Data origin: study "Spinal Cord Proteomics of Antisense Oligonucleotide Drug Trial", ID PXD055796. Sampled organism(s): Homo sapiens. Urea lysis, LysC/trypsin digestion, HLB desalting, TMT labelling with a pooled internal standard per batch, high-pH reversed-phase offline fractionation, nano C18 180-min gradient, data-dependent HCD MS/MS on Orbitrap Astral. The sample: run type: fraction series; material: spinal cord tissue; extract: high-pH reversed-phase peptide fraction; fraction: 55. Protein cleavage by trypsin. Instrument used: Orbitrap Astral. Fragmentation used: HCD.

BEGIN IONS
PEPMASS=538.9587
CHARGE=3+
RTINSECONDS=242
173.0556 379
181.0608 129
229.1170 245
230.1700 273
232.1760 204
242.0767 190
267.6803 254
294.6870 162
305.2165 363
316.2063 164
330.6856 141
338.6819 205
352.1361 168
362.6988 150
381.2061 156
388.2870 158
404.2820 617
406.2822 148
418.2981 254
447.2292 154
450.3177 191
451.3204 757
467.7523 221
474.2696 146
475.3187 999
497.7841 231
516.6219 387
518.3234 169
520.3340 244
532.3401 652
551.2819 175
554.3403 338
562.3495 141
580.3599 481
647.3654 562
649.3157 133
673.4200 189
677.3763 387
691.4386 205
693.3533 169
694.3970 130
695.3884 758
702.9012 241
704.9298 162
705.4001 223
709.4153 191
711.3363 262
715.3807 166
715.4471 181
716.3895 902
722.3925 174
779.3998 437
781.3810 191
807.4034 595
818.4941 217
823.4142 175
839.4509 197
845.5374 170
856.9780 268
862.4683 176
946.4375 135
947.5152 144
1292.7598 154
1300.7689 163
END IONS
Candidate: [TMTpro]-VAGDC[Carbamidomethyl]LDEK[TMTpro], probability 0.99
Modified residues: a TMTpro tag on the N-terminus, carbamidomethylation on C5 and a TMTpro tag on K9; Calculated monoisotopic mass: 1613.8580 Da; Mass error: -2.3 ppm; Share of listed intensity explained: 38%; Bonds covered: 8 of 8; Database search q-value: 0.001; Measured neutral mass: 1613.854 Da
Annotation: b2+ 475.3187, y3+ 695.3884, y1+ 451.3204, b3+ 532.3401, b1+ 404.2820, b5+ 807.4034, b4+ 647.3654, y2+ 580.3599, a5+ 779.3998, y3-H2O+ 677.3763, whole tag 305.2165, y2-H2O+ 562.3495